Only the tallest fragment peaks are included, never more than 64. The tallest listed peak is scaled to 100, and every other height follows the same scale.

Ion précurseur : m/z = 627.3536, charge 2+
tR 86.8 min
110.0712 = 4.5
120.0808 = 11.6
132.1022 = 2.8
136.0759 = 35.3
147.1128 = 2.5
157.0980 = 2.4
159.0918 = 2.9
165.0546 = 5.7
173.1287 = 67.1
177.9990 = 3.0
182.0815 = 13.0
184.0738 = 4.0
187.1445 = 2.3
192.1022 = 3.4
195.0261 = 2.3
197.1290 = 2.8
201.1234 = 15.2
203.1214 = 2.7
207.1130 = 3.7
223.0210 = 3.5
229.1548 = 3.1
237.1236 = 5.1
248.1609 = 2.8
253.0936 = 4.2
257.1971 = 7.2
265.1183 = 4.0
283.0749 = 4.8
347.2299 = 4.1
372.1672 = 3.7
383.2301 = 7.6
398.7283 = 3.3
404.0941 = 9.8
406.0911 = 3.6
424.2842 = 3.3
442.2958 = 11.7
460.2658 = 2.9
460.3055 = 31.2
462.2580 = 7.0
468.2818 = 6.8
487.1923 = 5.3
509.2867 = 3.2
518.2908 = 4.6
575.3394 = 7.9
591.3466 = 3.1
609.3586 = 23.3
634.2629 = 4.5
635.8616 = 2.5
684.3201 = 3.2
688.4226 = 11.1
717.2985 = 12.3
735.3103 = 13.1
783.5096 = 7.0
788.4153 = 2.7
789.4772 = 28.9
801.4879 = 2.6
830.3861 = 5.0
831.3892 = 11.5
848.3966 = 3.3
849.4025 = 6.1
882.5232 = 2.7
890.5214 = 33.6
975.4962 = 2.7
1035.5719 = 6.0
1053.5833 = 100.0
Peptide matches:
  TVYTTLIDVTK	99%
Theoretical neutral mass: 1252.6915 Da
Precursor error: +0.9 ppm
Share of listed intensity explained: 54%
Bonds covered: 9 of 10
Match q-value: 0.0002
Protein: Acid ceramidase (ASAH1, Q13510)
Observed mass: 1252.693 Da
Annotated peaks:
110.0712 = 4.5 <none>
120.0808 = 11.6 <none>
132.1022 = 2.8 <none>
136.0759 = 35.3 <imm(Y)>
147.1128 = 2.5 <y1>
157.0980 = 2.4 <none>
159.0918 = 2.9 <none>
165.0546 = 5.7 <none>
173.1287 = 67.1 <a2>
177.9990 = 3.0 <none>
182.0815 = 13.0 <none>
184.0738 = 4.0 <none>
187.1445 = 2.3 <none>
192.1022 = 3.4 <none>
195.0261 = 2.3 <none>
197.1290 = 2.8 <none>
201.1234 = 15.2 <b2>
203.1214 = 2.7 <none>
207.1130 = 3.7 <none>
223.0210 = 3.5 <none>
229.1548 = 3.1 <none>
237.1236 = 5.1 <internal YT-CO>
248.1609 = 2.8 <y2>
253.0936 = 4.2 <none>
257.1971 = 7.2 <none>
265.1183 = 4.0 <internal YT>
283.0749 = 4.8 <none>
347.2299 = 4.1 <y3>
372.1672 = 3.7 <none>
383.2301 = 7.6 <none>
398.7283 = 3.3 <none>
404.0941 = 9.8 <none>
406.0911 = 3.6 <none>
424.2842 = 3.3 <none>
442.2958 = 11.7 <none>
460.2658 = 2.9 <none>
460.3055 = 31.2 <none>
462.2580 = 7.0 <y4>
468.2818 = 6.8 <none>
487.1923 = 5.3 <none>
509.2867 = 3.2 <none>
518.2908 = 4.6 <y9-H2O++>
575.3394 = 7.9 <y5>
591.3466 = 3.1 <none>
609.3586 = 23.3 <none>
634.2629 = 4.5 <none>
635.8616 = 2.5 <none>
684.3201 = 3.2 <none>
688.4226 = 11.1 <y6>
717.2985 = 12.3 <none>
735.3103 = 13.1 <none>
783.5096 = 7.0 <none>
788.4153 = 2.7 <none>
789.4772 = 28.9 <y7>
801.4879 = 2.6 <none>
830.3861 = 5.0 <none>
831.3892 = 11.5 <none>
848.3966 = 3.3 <none>
849.4025 = 6.1 <none>
882.5232 = 2.7 <none>
890.5214 = 33.6 <y8>
975.4962 = 2.7 <none>
1035.5719 = 6.0 <y9-H2O>
1053.5833 = 100.0 <y9>

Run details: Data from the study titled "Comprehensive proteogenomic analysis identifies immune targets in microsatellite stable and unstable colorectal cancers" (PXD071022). Organism: Homo sapiens. Experimental condition: material: primary tumor tissue (colon); clinical group: colorectal adenocarcinoma; extract: HLA class I peptides (W6/32 immunoprecipitation). The peptides were measured without protease digestion. Recorded on Orbitrap Ascend.